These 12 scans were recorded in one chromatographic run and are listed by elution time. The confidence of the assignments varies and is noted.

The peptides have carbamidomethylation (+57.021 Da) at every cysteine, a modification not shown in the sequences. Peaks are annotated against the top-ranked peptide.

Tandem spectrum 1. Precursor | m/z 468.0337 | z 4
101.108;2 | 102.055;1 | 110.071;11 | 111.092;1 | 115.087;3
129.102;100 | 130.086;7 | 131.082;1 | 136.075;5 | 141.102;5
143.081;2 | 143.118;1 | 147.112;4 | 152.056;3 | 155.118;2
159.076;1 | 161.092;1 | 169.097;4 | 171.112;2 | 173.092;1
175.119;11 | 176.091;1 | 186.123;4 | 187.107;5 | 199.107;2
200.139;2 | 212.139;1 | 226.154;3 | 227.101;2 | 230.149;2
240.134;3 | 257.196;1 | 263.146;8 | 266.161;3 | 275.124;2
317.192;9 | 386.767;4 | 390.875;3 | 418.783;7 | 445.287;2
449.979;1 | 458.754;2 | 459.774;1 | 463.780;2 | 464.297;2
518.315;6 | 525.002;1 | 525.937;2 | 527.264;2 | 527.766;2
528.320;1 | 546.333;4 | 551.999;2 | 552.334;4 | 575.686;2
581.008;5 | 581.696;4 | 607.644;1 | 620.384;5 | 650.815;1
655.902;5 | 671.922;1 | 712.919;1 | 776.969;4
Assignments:
y1: 175.119
y3: 317.192
y4: 445.287
y5: 546.333
y11^2: 620.384
y12^2: 655.902
y16^3: 551.999
y17^3: 581.008
b14^2: 712.919
b15^2: 776.969
b15^3: 518.315
y5-H2O: 528.320
b2-NH3: 199.107
a1: 101.108
parent-NH3^4: 463.780
Likeliest peptide: KSTGGKAPRKQLATKAAR, highly likely
Molecular formula: C79H145N29O23; Precursor error: -0.6 ppm; Share of listed intensity explained: 20%

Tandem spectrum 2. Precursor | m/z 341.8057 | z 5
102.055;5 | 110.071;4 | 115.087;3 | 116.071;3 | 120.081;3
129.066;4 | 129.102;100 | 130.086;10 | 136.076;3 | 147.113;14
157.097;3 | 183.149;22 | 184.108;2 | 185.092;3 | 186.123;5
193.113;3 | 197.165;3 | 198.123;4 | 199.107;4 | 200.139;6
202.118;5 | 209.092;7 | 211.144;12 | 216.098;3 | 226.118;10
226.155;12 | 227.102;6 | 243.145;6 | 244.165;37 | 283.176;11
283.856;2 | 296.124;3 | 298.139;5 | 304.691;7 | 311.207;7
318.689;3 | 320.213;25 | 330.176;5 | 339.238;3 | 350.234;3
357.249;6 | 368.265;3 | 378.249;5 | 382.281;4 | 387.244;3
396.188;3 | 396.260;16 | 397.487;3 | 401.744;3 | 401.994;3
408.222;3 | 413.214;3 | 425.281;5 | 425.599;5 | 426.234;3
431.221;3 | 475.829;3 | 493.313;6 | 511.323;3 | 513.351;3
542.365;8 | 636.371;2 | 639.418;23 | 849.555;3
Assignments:
y1: 147.113
y2: 244.165
y3: 357.249
y5: 542.365
y6: 639.418
y6^2: 320.213
y8: 849.555
y8^2: 425.281
y8^3: 283.856
y10^3: 350.234
y12^3: 425.599
b2: 216.098
b4: 431.221
y1-H2O: 129.102
y1-NH3: 130.086
y2-H2O: 226.155
y3-H2O: 339.238
b4-H2O: 413.214
PGK internal: 283.176
PEA internal: 298.139
NKS internal: 330.176
LPGK internal: 396.260
PEAK internal: 426.234
PLPGK internal: 493.313
PEAKPL internal: 636.371
Imm-E: 102.055
Likeliest peptide: TNKSPEAKPLPGKLPK, almost certain
Molecular formula: C77H133N21O22; Precursor error: -0.8 ppm; Share of listed intensity explained: 64%; Protein: 28S rRNA (cytosine(4447)-C(5))-methyltransferase (NOP2, P46087)

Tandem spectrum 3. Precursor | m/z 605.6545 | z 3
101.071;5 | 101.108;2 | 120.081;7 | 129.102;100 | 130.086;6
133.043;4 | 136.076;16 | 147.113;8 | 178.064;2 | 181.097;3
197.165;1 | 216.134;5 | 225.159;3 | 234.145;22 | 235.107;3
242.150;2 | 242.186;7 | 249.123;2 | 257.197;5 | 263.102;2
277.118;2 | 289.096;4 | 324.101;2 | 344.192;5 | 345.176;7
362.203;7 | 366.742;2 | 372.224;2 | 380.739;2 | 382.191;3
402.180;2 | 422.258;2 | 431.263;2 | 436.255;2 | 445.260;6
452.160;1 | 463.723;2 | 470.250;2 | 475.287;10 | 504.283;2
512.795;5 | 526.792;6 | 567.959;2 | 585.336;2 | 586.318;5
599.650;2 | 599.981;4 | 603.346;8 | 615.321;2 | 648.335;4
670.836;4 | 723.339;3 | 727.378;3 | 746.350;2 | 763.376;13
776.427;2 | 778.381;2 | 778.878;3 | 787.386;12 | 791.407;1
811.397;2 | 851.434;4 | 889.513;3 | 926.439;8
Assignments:
y1: 147.113
y2: 234.145
y3: 362.203
y4: 475.287
y5: 603.346
y6: 763.376
y6^2: 382.191
y7: 926.439
y7^2: 463.723
y11^2: 723.339
y12^2: 787.386
y13^2: 851.434
y13^3: 567.959
b2: 242.186
b6^2: 380.739
b7: 889.513
b7^2: 445.260
b8^2: 526.792
b10^2: 670.836
b11^2: 727.378
b12^2: 791.407
y1-H2O: 129.102
y1-NH3: 130.086
y2-H2O: 216.134
y3-H2O: 344.192
y3-NH3: 345.176
y5-H2O: 585.336
y5-NH3: 586.318
y6-NH3: 746.350
y12-H2O^2: 778.381
y12-NH3^2: 778.878
b2-NH3: 225.159
b6-NH3^2: 372.224
b7-H2O^2: 436.255
parent-H2O^3: 599.650
parent-NH3^3: 599.981
DF-CO internal: 235.107
QL internal: 242.150
FE-CO internal: 249.123
KK internal: 257.197
DF internal: 263.102
FE internal: 277.118
CQ internal: 289.096
YC internal: 324.101
CQL internal: 402.180
YCQ internal: 452.160
Imm-Q: 101.071
Imm-K: 101.108
Imm-F: 120.081
Imm-C(cam): 133.043
Imm-Y: 136.076
Likeliest peptide: LKKKDFEYCQLQSK, almost certain
Molecular formula: C81H131N21O24S; Precursor error: +1.1 ppm; Share of listed intensity explained: 92%; Protein: Myosin-3 (MYH3, P11055)

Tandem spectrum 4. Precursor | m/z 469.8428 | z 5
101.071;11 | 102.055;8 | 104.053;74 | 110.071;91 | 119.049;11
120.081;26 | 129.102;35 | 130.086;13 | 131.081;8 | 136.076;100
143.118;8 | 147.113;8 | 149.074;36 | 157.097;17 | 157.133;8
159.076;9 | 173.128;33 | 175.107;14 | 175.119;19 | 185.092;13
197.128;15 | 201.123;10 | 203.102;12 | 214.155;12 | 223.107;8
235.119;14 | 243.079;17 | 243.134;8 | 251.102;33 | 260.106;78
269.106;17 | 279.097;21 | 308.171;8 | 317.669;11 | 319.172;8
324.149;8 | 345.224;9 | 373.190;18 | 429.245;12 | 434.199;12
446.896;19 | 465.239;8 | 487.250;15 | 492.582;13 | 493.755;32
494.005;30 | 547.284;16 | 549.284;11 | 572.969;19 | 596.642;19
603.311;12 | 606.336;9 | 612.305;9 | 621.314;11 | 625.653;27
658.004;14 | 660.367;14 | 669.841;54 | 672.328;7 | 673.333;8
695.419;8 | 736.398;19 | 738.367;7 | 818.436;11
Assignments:
y1: 175.119
y3: 345.224
y5: 603.311
y7: 818.436
y11^2: 621.314
y12^2: 669.841
y12^3: 446.896
y13^2: 738.367
y13^3: 492.582
y15^3: 549.284
y16^3: 572.969
y17^3: 596.642
y18^3: 625.653
y19^3: 658.004
b2: 260.106
b3: 373.190
y8-NH3^2: 465.239
y11-H2O^2: 612.305
b2-NH3: 243.079
SA-CO internal: 131.081
PS-CO internal: 157.097
SA internal: 159.076
PS internal: 185.092
HP internal: 235.119
EL internal: 243.134
GLH internal: 308.171
Imm-Q: 101.071
Imm-E: 102.055
Imm-M: 104.053
Imm-H: 110.071
Likeliest peptide: MQLPSAAGLHPTGHQSKEELGR with an M+1 precursor, highly likely
Molecular formula: C99H162N32O32S; Share of listed intensity explained: 50%; Protein: Ribosome biogenesis regulatory protein homolog (RRS1, Q15050)

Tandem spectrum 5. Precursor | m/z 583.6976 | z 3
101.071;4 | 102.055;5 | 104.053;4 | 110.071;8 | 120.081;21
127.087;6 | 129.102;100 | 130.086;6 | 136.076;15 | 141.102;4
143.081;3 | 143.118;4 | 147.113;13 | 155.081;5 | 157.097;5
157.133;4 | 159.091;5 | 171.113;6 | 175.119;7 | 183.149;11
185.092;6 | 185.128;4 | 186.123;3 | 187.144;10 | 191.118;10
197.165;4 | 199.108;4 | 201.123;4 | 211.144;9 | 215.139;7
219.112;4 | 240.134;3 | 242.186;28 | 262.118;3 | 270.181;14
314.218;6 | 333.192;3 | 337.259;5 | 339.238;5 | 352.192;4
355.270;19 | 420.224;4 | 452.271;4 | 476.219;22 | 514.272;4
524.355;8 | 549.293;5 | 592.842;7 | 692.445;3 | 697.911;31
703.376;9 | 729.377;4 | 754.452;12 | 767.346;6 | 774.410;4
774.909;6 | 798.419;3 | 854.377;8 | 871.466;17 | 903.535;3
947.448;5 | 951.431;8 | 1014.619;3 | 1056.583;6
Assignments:
y1: 147.113
y2: 333.192
y3: 420.224
y6: 703.376
y6^2: 352.192
y7: 774.410
y8: 871.466
y10: 1056.583
y11^2: 592.842
y13^2: 697.911
y14^2: 754.452
b2: 242.186
b3: 355.270
y1-H2O: 129.102
y1-NH3: 130.086
b3-H2O: 337.259
KGK internal: 314.218
KIP internal: 339.238
PIKGK internal: 524.355
Imm-W: 159.091
Likeliest peptide: LKIPIKGKPAPSVSWK, almost certain
Molecular formula: C84H141N21O19; Precursor error: -0.2 ppm; Share of listed intensity explained: 51%; Protein: Titin (TTN, Q8WZ42)

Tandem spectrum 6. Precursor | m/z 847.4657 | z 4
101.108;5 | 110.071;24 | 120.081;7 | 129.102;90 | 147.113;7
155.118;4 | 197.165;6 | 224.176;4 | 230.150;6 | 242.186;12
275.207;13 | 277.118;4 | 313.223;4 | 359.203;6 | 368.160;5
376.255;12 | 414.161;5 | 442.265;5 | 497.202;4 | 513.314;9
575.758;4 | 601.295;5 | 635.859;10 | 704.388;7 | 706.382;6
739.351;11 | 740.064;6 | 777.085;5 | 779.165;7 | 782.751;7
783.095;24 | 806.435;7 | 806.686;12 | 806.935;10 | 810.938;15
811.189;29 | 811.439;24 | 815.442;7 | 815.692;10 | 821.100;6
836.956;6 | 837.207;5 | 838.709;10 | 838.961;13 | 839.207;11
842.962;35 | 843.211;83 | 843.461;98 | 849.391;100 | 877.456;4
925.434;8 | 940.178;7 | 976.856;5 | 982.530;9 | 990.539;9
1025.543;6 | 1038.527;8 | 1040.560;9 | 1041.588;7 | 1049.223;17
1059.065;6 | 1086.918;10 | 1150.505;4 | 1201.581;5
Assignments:
y1: 147.113
y2: 275.207
y3: 376.255
y4: 513.314
y11^2: 635.859
y12^2: 704.388
y20^3: 783.095
y25^3: 982.530
y26^3: 1025.543
y27^3: 1049.223
y28^3: 1086.918
y28^4: 815.442
b2: 242.186
b3: 313.223
b4: 442.265
b9: 1040.560
b15^2: 877.456
b17^2: 990.539
b18^2: 1059.065
b18^3: 706.382
b19^3: 740.064
b20^3: 782.751
y1-H2O: 129.102
b2-H2O: 224.176
a1: 101.108
parent-H2O^4: 842.962
parent-NH3^4: 843.211
Imm-H: 110.071
y28^4 13C: 815.692
parent-NH3^4 13C: 843.461
Likeliest peptide: KLAEQELLDSNERVQLLHTQNTSLIHTKK, almost certain
Molecular formula: C146H248N44O48; Precursor error: +0.6 ppm; Share of listed intensity explained: 60%; Protein: Myosin-3 (MYH3, P11055)

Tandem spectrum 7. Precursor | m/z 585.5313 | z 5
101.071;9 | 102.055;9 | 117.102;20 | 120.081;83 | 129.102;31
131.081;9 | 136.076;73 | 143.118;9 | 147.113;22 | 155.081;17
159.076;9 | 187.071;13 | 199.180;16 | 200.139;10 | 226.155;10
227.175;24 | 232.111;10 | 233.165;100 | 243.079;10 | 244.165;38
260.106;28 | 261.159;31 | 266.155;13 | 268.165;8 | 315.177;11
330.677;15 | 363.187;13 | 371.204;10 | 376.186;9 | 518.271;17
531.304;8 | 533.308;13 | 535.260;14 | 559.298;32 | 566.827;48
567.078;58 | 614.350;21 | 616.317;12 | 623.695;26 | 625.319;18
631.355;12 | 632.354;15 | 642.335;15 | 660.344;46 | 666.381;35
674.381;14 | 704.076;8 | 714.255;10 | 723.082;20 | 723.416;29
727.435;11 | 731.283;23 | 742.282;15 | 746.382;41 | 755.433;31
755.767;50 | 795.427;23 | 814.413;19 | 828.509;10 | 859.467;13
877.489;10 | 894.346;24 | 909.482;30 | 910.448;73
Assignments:
y1: 147.113
y2: 244.165
y7: 828.509
y17^3: 623.695
y18^3: 666.381
y19^3: 704.076
y20^3: 723.082
y21^3: 755.433
b2: 159.076
b3: 315.177
b5: 559.298
b6: 660.344
b6^2: 330.677
b8: 814.413
y1-H2O: 129.102
y2-H2O: 226.155
b6-H2O: 642.335
a2: 131.081
a5: 531.304
a6: 632.354
PGL internal: 268.165
Imm-Q: 101.071
Imm-F: 120.081
y20^3 13C: 723.416
y21^3 13C: 755.767
Likeliest peptide: SARPFTPGLQGQRPTTTSVIFRPLAPK, highly likely
Molecular formula: C132H215N39O36; Precursor error: +0.3 ppm; Share of listed intensity explained: 39%; Protein: Synaptopodin 2-like protein (SYNPO2L, Q9H987)

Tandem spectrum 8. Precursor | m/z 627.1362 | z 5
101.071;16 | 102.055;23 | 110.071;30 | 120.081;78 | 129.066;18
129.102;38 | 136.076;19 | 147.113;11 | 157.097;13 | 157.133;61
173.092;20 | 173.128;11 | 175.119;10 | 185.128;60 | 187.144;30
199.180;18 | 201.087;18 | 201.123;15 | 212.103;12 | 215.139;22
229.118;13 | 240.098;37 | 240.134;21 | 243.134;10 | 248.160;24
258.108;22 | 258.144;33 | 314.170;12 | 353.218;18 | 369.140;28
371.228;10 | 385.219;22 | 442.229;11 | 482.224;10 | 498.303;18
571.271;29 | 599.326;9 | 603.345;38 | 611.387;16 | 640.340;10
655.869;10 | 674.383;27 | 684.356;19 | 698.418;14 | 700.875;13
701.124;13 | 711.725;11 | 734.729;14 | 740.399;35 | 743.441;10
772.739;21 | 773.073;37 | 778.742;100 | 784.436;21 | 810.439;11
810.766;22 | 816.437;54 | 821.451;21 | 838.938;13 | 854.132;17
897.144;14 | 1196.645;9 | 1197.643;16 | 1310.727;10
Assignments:
y1: 147.113
y2: 248.160
y3: 385.219
y4: 498.303
y5: 611.387
y6: 698.418
y11^2: 640.340
y19^3: 740.399
y20^3: 778.742
y21^3: 816.437
y22^3: 854.132
y23^3: 897.144
b2: 185.128
b3: 314.170
b4: 442.229
b5: 571.271
b6: 684.356
y1-H2O: 129.102
a2: 157.133
Imm-Q: 101.071
Imm-E: 102.055
Imm-H: 110.071
Likeliest peptide: LAEQELLDSNERVQLLHTQNTSLIHTK with an M+1 precursor, highly likely
Molecular formula: C134H224N40O46; Share of listed intensity explained: 44%; Protein: Myosin-3 (MYH3, P11055)

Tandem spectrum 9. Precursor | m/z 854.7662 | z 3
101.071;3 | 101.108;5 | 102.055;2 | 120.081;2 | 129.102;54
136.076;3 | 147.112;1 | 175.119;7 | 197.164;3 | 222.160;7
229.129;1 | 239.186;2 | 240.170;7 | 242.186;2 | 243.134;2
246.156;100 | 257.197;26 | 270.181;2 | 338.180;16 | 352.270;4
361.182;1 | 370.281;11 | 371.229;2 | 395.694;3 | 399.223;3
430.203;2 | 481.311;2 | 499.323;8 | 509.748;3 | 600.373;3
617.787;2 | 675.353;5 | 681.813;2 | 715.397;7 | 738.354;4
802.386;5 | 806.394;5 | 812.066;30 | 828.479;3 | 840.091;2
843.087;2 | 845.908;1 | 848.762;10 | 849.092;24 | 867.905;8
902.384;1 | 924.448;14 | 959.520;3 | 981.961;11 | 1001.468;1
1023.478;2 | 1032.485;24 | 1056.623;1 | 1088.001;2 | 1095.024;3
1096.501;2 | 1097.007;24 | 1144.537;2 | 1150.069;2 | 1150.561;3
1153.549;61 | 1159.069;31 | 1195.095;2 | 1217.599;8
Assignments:
y1: 175.119
y2: 246.156
y3: 361.182
y6: 675.353
y6^2: 338.180
y7^2: 395.694
y9^2: 509.748
y11^2: 617.787
y12^2: 681.813
y13^2: 738.354
y14^2: 802.386
y15^2: 867.905
y16^2: 924.448
y17^2: 981.961
y18^2: 1032.485
y19^2: 1097.007
y20^2: 1153.549
y21^2: 1217.599
y21^3: 812.066
b2: 257.197
b2^2: 129.102
b3: 370.281
b4: 499.323
b5: 600.373
b6: 715.397
b7: 828.479
b8: 959.520
b20^2: 1159.069
y2-NH3: 229.129
y9-NH3: 1001.468
y18-H2O^2: 1023.478
y19-H2O^2: 1088.001
y20-H2O^2: 1144.537
b2-H2O: 239.186
b2-NH3: 240.170
b3-H2O: 352.270
b4-H2O: 481.311
b20-H2O^2: 1150.069
b20-NH3^2: 1150.561
a1: 101.108
parent-H2O^3: 848.762
parent-NH3^3: 849.092
KL internal: 242.186
LE internal: 243.134
KLE internal: 371.229
DASR internal: 430.203
Imm-Q: 101.071
Imm-E: 102.055
Likeliest peptide: KKLETDLMQLQSEVEDASRDAR, almost certain
Molecular formula: C105H180N32O40S; Precursor error: +0.5 ppm; Share of listed intensity explained: 93%; Protein: Myosin-3 (MYH3, P11055)

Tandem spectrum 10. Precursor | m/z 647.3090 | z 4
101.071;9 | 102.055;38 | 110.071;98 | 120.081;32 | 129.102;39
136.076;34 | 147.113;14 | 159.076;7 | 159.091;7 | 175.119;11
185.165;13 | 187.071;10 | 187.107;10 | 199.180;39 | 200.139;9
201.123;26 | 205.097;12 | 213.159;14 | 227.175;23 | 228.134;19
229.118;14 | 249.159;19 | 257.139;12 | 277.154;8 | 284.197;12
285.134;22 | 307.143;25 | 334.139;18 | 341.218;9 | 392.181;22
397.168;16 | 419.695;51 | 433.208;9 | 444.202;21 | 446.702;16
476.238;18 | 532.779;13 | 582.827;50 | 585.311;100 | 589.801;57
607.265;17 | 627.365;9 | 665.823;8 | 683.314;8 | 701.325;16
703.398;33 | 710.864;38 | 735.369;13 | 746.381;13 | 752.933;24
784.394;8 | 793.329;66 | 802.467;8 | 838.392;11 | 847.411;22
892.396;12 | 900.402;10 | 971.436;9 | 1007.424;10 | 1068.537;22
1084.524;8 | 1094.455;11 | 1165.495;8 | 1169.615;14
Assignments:
y1: 147.113
y2: 307.143
y3: 444.202
y4: 607.265
y6: 793.329
y6^2: 397.168
y7: 892.396
y7^2: 446.702
y8: 1007.424
y9: 1094.455
y10: 1165.495
b2: 285.134
b6: 701.325
b7^2: 419.695
b8^2: 476.238
b9^2: 532.779
b10^2: 589.801
b12^2: 710.864
b13^2: 746.381
b15^2: 847.411
y1-H2O: 129.102
y19-H2O^2: 1084.524
b6-H2O: 683.314
a2: 257.139
AS internal: 159.076
GE internal: 187.071
IL-CO internal: 199.180
LN-CO internal: 200.139
SL internal: 201.123
IL internal: 227.175
LN internal: 228.134
ILN internal: 341.218
Imm-E: 102.055
Imm-H: 110.071
Imm-F: 120.081
Imm-Y: 136.076
Likeliest peptide: HFDTSLHILNLEASDVGEYHCK with an M+1 precursor, highly likely
Molecular formula: C113H169N31O37S; Share of listed intensity explained: 64%; Protein: Titin (TTN, Q8WZ42)

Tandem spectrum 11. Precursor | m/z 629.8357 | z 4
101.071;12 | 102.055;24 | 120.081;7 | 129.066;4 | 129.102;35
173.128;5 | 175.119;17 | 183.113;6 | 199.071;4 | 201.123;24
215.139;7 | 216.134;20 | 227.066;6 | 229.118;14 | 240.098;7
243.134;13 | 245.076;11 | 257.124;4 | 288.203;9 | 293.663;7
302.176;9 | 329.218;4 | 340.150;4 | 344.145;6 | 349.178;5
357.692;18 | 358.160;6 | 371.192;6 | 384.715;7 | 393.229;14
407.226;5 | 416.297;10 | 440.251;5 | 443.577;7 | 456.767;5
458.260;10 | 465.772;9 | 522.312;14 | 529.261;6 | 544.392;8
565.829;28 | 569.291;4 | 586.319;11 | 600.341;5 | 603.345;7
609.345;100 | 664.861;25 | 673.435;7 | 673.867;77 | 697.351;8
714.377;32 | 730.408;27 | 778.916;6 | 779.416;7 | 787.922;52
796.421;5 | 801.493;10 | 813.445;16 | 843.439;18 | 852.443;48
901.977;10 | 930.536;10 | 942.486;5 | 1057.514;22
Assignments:
y1: 175.119
y2: 288.203
y3: 416.297
y4: 544.392
y5: 673.435
y6: 801.493
y7: 930.536
y7^2: 465.772
y8^2: 522.312
y9^2: 565.829
y10^2: 609.345
y11^2: 673.867
y12^2: 730.408
y13^2: 787.922
y14^2: 852.443
y15^2: 901.977
b2: 216.134
b3: 329.218
b4: 458.260
b5: 586.319
b5^2: 293.663
b6: 714.377
b6^2: 357.692
b7: 813.445
b7^2: 407.226
b8: 942.486
b9: 1057.514
b9^2: 529.261
y7-H2O^2: 456.767
y10-H2O^2: 600.341
y11-H2O^2: 664.861
y13-H2O^2: 778.916
y13-NH3^2: 779.416
y14-H2O^2: 843.439
b4-H2O: 440.251
b5-NH3: 569.291
b6-NH3: 697.351
b6-NH3^2: 349.178
b7-NH3: 796.421
SL-CO internal: 173.128
SL-H2O internal: 183.113
SL internal: 201.123
LE-CO internal: 215.139
ED-H2O internal: 227.066
VE internal: 229.118
LE internal: 243.134
ED internal: 245.076
QQ internal: 257.124
EDL-H2O internal: 340.150
VED internal: 344.145
EDL internal: 358.160
LEQ internal: 371.192
Imm-Q: 101.071
Imm-E: 102.055
Likeliest peptide: SKLEQQVEDLESSLEQEKKLR, almost certain
Molecular formula: C106H182N30O40; Precursor error: +0.3 ppm; Share of listed intensity explained: 89%; Protein: Myosin-3 (MYH3, P11055)

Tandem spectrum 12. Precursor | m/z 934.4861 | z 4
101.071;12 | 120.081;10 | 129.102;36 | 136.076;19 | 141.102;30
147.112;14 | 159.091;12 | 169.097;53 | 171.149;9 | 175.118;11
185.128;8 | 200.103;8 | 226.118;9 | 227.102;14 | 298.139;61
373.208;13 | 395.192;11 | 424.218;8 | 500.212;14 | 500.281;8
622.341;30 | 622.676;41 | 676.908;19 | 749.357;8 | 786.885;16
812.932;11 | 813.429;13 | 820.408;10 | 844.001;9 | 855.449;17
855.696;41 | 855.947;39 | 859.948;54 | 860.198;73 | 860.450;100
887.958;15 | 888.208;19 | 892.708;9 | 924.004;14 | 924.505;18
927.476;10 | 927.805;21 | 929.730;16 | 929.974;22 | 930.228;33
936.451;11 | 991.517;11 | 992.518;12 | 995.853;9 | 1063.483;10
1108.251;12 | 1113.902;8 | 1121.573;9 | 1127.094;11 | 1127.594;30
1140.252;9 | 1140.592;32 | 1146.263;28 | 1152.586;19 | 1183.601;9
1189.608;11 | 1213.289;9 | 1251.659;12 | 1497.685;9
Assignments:
y1: 175.118
y11^2: 676.908
y15^3: 622.341
y27^3: 995.853
y30^3: 1113.902
y31^3: 1146.263
y31^4: 859.948
b2: 169.097
b3: 298.139
b4: 395.192
b7: 749.357
y15-H2O^2: 924.004
a2: 141.102
parent-H2O^4: 929.730
parent-NH3^4: 929.974
Imm-W: 159.091
y15^3 13C: 622.676
y31^4 13C: 860.198
y31^4 13C2: 860.450
y15-H2O^2 13C: 924.505
parent-NH3^4 13C: 930.228
Likeliest peptide: PAEPPAWAGGARPGPGVWDPNWDRREPLSLINVR with an M+1 precursor, about even

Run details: Source organism: Homo sapiens. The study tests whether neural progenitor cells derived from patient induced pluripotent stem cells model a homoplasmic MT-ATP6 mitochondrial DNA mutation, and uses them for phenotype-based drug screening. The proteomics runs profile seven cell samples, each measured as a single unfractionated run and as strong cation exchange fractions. Protein digestion was performed with trypsin. The experiment used HCD for fragmentation.